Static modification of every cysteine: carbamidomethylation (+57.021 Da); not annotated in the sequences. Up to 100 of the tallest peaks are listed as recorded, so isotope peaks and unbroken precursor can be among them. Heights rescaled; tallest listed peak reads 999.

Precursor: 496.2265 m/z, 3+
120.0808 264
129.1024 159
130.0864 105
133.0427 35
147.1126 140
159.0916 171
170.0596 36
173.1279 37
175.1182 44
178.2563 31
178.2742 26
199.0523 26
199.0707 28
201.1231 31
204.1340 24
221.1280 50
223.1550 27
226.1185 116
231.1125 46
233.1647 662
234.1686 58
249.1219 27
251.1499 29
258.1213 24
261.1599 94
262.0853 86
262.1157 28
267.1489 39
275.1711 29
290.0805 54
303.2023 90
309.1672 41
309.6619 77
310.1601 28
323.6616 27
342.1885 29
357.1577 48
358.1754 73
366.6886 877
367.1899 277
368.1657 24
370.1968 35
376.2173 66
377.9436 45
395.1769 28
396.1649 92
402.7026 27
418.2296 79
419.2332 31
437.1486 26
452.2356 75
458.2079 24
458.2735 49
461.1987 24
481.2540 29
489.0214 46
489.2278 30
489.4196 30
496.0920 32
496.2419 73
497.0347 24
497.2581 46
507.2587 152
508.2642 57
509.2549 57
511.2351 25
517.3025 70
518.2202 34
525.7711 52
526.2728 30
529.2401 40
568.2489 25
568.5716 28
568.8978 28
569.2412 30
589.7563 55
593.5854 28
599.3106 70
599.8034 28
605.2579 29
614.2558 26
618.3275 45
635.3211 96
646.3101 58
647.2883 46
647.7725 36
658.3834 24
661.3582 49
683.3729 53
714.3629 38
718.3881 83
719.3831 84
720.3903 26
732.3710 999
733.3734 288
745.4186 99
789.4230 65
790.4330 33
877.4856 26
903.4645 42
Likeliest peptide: CEFFNAGGSVKDR, 90%
Mods: only the fixed ones; Intensity explained: 14%; Backbone bonds with an ion: 8 of 12; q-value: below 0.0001; Observed mass: 1485.658 Da; Order not fixed by the main ion series: C1-E2, G8-S9, V10-D12
Annotation: 120.08: Imm-F, 133.04: a1+, 175.12: y1+, 262.09: a2+, 290.08: b2+, 437.15: b3+, 452.24: y9++, 517.30: y4+, 525.77: y10++, 526.27: y10++ 13C, 599.31: y11++, 647.77: b12-H2O++, 661.36: y6+, 718.39: y7+, 789.42: y8+, 790.43: y8+ 13C, 903.46: y9+
Probably co-isolated: FIPQMTAGK [z=2] - 147.11: y1+, 204.13: y2+, 261.16: b2+, 275.17: y3+, 376.22: y4+, 507.26: y5+, 635.32: y6+, 732.37: y7+

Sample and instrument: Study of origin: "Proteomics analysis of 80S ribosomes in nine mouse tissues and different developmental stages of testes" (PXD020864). organism=Mus musculus. Experimental condition: material: liver; time: adult; extract: 80S ribosome (monosome) proteins. Proteins were cut into peptides with trypsin. Mass spectrometer Orbitrap Fusion Lumos, fragmentation HCD.